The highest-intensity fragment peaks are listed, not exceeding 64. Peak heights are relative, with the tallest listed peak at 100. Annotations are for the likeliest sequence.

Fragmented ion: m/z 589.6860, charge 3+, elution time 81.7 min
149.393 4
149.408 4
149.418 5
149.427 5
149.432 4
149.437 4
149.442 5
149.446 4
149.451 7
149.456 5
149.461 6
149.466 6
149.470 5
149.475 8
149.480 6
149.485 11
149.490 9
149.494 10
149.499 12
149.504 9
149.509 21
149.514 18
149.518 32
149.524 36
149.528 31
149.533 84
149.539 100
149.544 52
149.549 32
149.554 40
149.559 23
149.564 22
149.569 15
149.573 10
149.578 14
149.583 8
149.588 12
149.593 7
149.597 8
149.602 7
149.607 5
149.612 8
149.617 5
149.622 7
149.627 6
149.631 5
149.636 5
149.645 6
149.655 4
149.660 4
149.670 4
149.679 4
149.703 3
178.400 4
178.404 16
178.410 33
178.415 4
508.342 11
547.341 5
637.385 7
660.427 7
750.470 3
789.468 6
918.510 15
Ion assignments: 508.342 = y2 +GK[TMTpro], 637.385 = y3 +E, 750.470 = y4 +L, 547.341 = b2 +[TMTpro]-EL, 660.427 = b3 +L, 789.468 = b4 +E, 918.510 = b5 +E
Assignment: [TMTpro]-ELLEEVLEGK[TMTpro]
Reliability: good
PTMs: a TMTpro tag on the N-terminus and a TMTpro tag on K10; Molecular formula: C67[13C]14H137N13[15N]4O25; Calculated monoisotopic mass: 1766.0323 Da; Share of listed intensity explained: 6%; Backbone bonds with an ion: 7 of 9; Measured neutral mass: 1766.036 Da

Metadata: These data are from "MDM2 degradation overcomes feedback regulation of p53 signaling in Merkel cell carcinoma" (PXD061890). Material from Homo sapiens was analysed. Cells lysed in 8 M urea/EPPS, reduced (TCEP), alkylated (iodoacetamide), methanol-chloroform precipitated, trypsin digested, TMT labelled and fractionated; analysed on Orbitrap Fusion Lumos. The protein sample was treated with trypsin for digestion. Acquisition details: instrument Orbitrap Fusion Lumos, fragmentation HCD.